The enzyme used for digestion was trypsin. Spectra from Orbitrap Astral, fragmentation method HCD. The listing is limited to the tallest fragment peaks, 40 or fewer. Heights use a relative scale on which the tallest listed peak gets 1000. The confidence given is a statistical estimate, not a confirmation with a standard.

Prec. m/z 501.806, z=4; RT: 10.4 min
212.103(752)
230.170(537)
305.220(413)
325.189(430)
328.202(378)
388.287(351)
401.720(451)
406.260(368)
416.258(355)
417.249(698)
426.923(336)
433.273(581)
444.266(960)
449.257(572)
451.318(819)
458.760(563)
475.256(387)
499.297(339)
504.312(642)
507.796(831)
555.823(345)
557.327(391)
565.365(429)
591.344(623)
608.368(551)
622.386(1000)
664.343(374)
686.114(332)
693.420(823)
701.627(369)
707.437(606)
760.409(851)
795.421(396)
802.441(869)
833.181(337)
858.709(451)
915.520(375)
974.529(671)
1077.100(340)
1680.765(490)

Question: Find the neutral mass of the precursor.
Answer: Applying (m/z − 1.00728) × 4 yields 2003.195 Da.

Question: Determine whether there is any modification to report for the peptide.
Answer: Yes, the peptide is modified: a TMTpro tag on the N-terminus and a TMTpro tag on K14.

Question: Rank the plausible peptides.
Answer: [TMTpro]-QASPNIVIALAGNK[TMTpro]
Match probability: 0.99

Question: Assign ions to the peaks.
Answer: 325.189 [internal-PNI] | 433.273 [b1] | 451.318 [y1] | 504.312 [b2] | 565.365 [y2] | 591.344 [b3] | 622.386 [y3] | 693.420 [y4] | 707.437 [y11++] | 802.441 [b5] | 915.520 [b6]